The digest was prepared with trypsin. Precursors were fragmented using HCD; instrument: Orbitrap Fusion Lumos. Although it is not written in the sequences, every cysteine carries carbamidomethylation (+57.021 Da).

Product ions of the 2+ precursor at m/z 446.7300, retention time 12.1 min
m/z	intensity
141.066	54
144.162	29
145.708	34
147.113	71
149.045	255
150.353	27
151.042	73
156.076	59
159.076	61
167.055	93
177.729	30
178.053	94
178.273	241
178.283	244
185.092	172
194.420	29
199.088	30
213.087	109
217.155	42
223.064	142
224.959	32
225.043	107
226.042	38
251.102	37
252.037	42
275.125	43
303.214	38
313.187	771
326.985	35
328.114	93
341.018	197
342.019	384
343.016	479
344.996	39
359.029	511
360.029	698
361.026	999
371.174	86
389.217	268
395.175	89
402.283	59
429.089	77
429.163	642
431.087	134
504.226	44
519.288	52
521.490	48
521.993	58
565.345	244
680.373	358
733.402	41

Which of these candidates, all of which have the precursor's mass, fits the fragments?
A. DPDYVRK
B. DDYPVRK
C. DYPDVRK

Select A (DPDYVRK). Ion matches (b and y): 8 for A, 4 for B and 4 for C.

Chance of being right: 99%
Peak assignments: y1 147.113, y2 303.214, y3 402.283, y4 565.345, y5 680.373, y6++ 389.217, b2 213.087, b3 328.114, a2 185.092